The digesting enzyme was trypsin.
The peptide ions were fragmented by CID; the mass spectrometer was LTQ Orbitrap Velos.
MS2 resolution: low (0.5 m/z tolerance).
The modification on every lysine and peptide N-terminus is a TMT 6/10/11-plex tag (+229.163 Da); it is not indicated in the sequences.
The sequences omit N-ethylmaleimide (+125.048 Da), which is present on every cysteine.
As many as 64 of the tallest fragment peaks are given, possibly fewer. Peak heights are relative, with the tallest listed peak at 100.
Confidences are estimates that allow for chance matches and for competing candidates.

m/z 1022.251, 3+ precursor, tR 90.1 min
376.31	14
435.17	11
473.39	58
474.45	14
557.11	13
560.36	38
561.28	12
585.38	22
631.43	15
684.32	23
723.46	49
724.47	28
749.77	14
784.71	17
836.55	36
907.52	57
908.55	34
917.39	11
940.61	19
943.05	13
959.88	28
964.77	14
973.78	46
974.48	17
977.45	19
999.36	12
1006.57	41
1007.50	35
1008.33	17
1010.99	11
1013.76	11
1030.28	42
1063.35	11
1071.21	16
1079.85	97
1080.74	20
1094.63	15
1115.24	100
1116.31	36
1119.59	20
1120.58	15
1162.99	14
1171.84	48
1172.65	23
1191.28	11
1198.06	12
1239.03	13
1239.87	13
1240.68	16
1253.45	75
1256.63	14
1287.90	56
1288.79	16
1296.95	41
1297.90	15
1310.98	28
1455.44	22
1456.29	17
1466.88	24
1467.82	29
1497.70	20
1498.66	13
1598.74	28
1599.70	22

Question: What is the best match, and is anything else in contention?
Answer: NGALVNAATAGAQETPLHLVALYSPK
Probability: 0.99

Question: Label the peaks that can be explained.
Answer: [(1115.24, "b21(2+)"), (1079.85, "b20(2+)"), (1253.45, "b23(2+)"), (473.39, "y2"), (907.52, "y6"), (1287.90, "b24-H2O(2+)"), (723.46, "y4"), (1171.84, "b22(2+)"), (973.78, "b18(2+)"), (1030.28, "b19(2+)"), (1006.57, "y7"), (1296.95, "b24(2+)"), (560.36, "y3"), (836.55, "y5"), (908.55, "y6 13C"), (724.47, "y4 13C"), (1598.74, "b15"), (1466.88, "y11"), (684.32, "b5"), (1599.70, "b15 13C"), (585.38, "b4"), (1119.59, "y8"), (1497.70, "b14"), (977.45, "y16(2+)"), (940.61, "b8"), (784.71, "y12(2+)"), (1240.68, "b12 or y22(2+)"), (1094.63, "b10-H2O"), (1120.58, "y8 13C"), (474.45, "y2 13C"), (376.31, "y1"), (1256.63, "y9"), (1498.66, "b14 13C"), (561.28, "y3 13C"), (1191.28, "y21(2+)"), (1063.35, "y18(2+)")]

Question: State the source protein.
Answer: Rabankyrin-5 (Ankfy1, Q810B6), residues 311 to 336.

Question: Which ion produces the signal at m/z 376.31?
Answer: The ion observed at m/z 376.31 is y1. It represents the last residue (K), charge 1+.

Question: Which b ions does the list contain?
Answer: b4, b5, b8, b14, b15, b18, b19, b20, b21, b22, b23 and b24.